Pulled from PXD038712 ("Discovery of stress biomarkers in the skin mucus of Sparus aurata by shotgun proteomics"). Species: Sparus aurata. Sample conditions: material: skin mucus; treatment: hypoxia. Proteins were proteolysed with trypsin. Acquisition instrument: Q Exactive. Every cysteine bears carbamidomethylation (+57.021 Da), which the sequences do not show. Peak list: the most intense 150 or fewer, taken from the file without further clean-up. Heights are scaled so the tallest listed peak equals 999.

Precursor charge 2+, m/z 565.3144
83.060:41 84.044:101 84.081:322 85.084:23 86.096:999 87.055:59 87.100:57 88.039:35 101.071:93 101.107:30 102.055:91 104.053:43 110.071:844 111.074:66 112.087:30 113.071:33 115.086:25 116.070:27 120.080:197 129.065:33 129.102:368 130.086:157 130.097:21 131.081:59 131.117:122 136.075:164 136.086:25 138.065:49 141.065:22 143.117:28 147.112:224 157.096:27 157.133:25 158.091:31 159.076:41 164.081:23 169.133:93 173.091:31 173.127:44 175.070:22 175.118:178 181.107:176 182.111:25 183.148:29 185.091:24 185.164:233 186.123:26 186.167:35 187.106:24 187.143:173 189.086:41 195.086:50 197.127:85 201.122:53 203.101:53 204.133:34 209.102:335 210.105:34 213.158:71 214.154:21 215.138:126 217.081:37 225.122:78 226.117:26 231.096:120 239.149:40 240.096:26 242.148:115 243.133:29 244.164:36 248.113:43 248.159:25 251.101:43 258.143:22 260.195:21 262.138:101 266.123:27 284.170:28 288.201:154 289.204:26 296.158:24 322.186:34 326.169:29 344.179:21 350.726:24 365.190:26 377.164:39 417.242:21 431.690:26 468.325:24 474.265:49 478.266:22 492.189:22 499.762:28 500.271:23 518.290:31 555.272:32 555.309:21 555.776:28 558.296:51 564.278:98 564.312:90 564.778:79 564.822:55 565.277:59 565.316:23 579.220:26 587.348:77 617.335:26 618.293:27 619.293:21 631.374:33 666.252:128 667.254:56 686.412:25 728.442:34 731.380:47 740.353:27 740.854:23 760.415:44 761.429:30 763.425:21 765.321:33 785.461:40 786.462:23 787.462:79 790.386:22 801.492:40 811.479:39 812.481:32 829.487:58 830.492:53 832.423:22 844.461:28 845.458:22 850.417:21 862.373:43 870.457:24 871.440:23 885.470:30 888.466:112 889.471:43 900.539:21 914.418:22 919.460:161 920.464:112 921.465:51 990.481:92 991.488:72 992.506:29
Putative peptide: LQQEITELR
Assignment confidence: confident
Modifications: none
Elemental formula: C48H84N14O17
Monoisotopic mass: 1128.6139 Da
Error: +0.3 ppm
Explained intensity: 23%
Backbone bonds with an ion: 7 of 8
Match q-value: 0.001
Order not shown by the fragments: L1-Q2
Marked peaks:
- 86.10: L/I immonium
- 175.12: y1+
- 288.20: y2+
- 242.15: b2+
- 888.47: y7+
- 84.04: E-H2O immonium
- 101.07: Q immonium
- 102.06: E immonium
- 225.12: b2-NH3+
- 87.10: L/I immonium 13C
- 760.42: y6+
- 889.47: y7+ 13C
- 631.37: y5+
- 158.09: y1-NH3+
- 518.29: y4+
- 112.09: R-NH3 immonium
- 326.17: EIT-H2O internal
- 499.76: y8-H2O++
- 289.20: y2+ 13C
- 870.46: y7-H2O+
- 871.44: y7-NH3+
- 417.24: y3+
- 214.15: a2+
- 344.18: EIT internal